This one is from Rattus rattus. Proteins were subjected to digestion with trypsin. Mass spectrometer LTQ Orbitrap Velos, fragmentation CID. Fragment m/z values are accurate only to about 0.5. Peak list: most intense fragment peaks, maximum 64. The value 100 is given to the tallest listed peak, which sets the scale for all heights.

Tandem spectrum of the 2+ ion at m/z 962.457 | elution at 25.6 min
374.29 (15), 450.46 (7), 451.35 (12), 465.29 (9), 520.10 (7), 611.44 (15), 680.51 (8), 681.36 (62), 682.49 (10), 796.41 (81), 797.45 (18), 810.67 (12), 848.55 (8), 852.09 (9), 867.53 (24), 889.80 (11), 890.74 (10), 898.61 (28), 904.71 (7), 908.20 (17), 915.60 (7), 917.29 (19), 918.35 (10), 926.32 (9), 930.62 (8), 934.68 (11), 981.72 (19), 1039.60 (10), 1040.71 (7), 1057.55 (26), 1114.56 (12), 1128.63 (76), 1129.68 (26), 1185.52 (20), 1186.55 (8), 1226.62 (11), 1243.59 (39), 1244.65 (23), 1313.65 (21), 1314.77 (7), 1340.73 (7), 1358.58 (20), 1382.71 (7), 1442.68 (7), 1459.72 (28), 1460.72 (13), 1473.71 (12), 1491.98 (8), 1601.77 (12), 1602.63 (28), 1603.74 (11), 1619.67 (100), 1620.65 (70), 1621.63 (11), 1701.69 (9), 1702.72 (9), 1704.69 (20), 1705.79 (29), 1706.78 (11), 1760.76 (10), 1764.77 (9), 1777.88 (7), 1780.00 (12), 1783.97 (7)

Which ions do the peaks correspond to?
- 451.35: y1+ +K(+304.21)
- 611.44: y2+ +C(+57.02)
- 810.67: y4+ +AQ
- 867.53: y5+ +G
- 1128.63: y7+ +FN
- 1243.59: y8+ +D
- 1358.58: y9+ +D
- 1459.72: y10+ +T
- 465.29: b1+ +(+304.21)-C(+57.02)
- 681.36: b3+ +TD
- 796.41: b4+ +D
- 1057.55: b6+ +FN
- 1114.56: b7+ +G
- 1185.52: b8+ +A
- 1313.65: b9+ +Q
- 1473.71: b10+ +C(+57.02)
- 1226.62: y8-NH3+
- 1340.73: y9-H2O+
- 1442.68: y10-NH3+
- 1039.60: b6-H2O+
- 915.60: a5+
- 682.49: b3+ iso1
- 797.45: b4+ iso1
- 1040.71: b6-H2O+ iso1
- 1129.68: y7+ iso1
- 1186.55: b8+ iso1
- 1244.65: y8+ iso1
- 1314.77: b9+ iso1
- 1460.72: y10+ iso1

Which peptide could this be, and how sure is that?
(+304.21)-C(+57.02)TDDFNGAQC(+57.02)K(+304.21)
Chance of being right: 0.99